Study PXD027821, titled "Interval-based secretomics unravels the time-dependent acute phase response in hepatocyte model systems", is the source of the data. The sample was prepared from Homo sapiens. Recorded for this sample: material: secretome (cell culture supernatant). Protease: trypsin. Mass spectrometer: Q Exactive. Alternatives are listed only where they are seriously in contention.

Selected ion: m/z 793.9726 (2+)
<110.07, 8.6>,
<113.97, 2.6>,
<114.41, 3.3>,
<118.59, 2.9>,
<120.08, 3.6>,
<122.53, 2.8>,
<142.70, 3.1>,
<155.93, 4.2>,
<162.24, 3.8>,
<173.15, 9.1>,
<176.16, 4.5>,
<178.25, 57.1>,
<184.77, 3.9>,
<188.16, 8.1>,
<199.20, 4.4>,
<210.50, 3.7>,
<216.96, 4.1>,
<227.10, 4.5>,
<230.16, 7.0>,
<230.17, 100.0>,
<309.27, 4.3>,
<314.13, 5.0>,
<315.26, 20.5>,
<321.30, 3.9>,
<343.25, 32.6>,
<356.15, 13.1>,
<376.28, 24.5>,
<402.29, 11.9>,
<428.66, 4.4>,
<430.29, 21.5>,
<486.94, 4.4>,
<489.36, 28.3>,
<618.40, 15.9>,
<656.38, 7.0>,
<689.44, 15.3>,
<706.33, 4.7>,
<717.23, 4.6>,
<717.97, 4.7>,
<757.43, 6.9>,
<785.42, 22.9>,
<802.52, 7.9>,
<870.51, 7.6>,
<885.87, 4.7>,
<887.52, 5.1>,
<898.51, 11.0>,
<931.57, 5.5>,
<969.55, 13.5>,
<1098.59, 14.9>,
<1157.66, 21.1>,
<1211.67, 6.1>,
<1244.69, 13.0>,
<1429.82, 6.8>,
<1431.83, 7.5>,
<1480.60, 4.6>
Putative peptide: (+229.16)-LSPEELAELK(+229.16)
Confidence: confident, 99%
Mods: a TMT 6/10/11-plex tag on the N-terminus and a TMT 6/10/11-plex tag on K10
Mass error: -1.7 ppm
Bonds covered: 8 of 9
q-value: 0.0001
From protein: tRNA (uracil-5-)-methyltransferase homolog A (TRMT2A, Q8IZ69)
Position in protein: 337-346
Taxon: Homo sapiens
Precursor neutral mass: 1585.931 Da
Order not shown by the fragments: P3-E4
Fragment ions: int PE at 227.10 | tag ion at 230.17 | a_1 at 315.26 | b_1 at 343.25 | int PEE at 356.15 | y_1 at 376.28 | a_2 at 402.29 | b_2 at 430.29 | y_2 at 489.36 | y_3 at 618.40 | b_4 at 656.38 | y_4 at 689.44 | a_5 at 757.43 | b_5 at 785.42 | y_5 at 802.52 | a_6 at 870.51 | b_6 at 898.51 | y_6 at 931.57 | b_7 at 969.55 | b_8 at 1098.59 | y_8 at 1157.66 | b_9 at 1211.67 | y_9 at 1244.69